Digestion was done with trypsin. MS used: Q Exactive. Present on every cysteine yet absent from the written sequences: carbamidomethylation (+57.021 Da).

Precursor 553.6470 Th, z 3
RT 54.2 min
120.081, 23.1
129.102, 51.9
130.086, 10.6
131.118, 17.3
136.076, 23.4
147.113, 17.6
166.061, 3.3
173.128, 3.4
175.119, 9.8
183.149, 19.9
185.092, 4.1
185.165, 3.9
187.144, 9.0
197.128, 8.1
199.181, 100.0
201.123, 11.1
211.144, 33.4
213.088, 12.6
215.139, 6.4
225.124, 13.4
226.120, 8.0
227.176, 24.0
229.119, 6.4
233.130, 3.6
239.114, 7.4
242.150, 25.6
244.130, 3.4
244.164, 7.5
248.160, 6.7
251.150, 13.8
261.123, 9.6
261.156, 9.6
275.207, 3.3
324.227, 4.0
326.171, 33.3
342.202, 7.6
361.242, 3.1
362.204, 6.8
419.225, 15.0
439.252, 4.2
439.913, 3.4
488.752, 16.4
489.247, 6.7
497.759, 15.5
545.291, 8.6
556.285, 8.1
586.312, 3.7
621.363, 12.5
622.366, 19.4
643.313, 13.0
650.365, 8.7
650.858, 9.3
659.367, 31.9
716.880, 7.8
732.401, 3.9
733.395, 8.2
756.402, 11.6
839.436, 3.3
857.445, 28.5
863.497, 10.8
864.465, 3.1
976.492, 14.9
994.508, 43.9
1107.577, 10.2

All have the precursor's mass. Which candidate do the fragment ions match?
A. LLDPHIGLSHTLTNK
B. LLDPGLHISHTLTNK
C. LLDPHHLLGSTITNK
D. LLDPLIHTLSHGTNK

Option D, LLDPLIHTLSHGTNK.

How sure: high, 99%
Labelled peaks: 199.181 -> a2, 129.102 -> y1-H2O, 994.508 -> y9, 211.144 -> int. PL, 326.171 -> int. LDP, 659.367 -> y12^2, 857.445 -> y8, 227.176 -> b2, 183.149 -> int. PL-CO, 147.113 -> y1, 488.752 -> y9-H2O^2, 497.759 -> y9^2, 419.225 -> y4, 976.492 -> y9-H2O, 251.150 -> int. IH, 643.313 -> y6, 213.088 -> int. DP, 756.402 -> y7, 201.123 -> int. LS, 130.086 -> y1-NH3, 1107.577 -> y10, 261.156 -> y2, 650.858 -> y12-NH3^2, 187.144 -> int. TL-CO, 650.365 -> y12-H2O^2, 545.291 -> y10-H2O^2, 197.128 -> int. TL-H2O, 556.285 -> y5, 716.880 -> y13^2, 342.202 -> b3, 239.114 -> int. HT, 362.204 -> y3, 489.247 -> y9-NH3^2, 215.139 -> int. TL, 229.119 -> int. LD, 439.252 -> b4, 185.092 -> int. DP-CO, 324.227 -> int. PLI, 439.913 -> y12^3, 173.128 -> int. LS-CO, 244.130 -> y2-NH3, 839.436 -> y8-H2O